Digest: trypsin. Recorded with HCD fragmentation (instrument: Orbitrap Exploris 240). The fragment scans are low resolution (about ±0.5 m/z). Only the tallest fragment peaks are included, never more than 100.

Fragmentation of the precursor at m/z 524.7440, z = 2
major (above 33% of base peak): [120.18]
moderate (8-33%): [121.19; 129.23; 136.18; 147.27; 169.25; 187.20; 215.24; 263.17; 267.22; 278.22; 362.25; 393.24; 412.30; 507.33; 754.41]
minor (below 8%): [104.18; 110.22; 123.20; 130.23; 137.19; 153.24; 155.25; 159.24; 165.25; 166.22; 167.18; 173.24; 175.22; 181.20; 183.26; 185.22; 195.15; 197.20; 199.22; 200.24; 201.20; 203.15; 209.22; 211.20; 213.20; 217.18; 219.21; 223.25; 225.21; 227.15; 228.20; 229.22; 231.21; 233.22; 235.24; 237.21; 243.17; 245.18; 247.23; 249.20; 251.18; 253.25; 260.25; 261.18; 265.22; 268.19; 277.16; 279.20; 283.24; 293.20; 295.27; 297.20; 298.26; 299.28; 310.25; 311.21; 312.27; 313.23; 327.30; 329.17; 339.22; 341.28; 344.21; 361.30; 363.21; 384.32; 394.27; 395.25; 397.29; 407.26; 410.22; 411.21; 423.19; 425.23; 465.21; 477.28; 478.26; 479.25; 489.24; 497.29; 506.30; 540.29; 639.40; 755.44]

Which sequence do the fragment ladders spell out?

Precursor record: m/z 524.7440 | charge 2+ | neutral mass 1047.473 Da.

Starting from water plus a proton (19.018), the y series reads from the C-terminus:
y1 147.27: +128.25 = K/Q
y2 278.22: +130.95 = M
y3 393.24: +115.02 = D
y4 540.29: +147.05 = F
y5 639.40: +99.11 = V
y6 754.41: +115.01 = D
From the last y ion to the intact peptide (MH+): 294.07 = a gap that may be F + F, or F + M(+15.99), or M + Y, or M(+15.99) + M(+15.99) (this step gives no order)

Take a proton (1.007) as the start and read the b series from the N-terminus:
b2 295.27: +294.26 = a gap that may be F + F, or F + M(+15.99), or M + Y, or M(+15.99) + M(+15.99) (this step gives no order)
b3 410.22: +114.95 = D

Together the steps give <gap 294.26>DVFDM(K/Q), with each open stretch written as its mass.

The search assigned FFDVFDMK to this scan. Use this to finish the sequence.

Gap 294.26 -> FF (294.137)
Calculated mass 1047.474 Da; observed 1047.473 Da.

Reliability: firm
Peak identities: immonium M = 104.18 | y1-H2O = 129.23 | y1 = 147.27 | a2 = 267.22 | b2-H2O = 277.16 | y2 = 278.22 | b2 = 295.27 | y3 = 393.24 | b3 = 410.22 | y4 = 540.29 | y5 = 639.40 | y6 = 754.41 | y6 13C = 755.44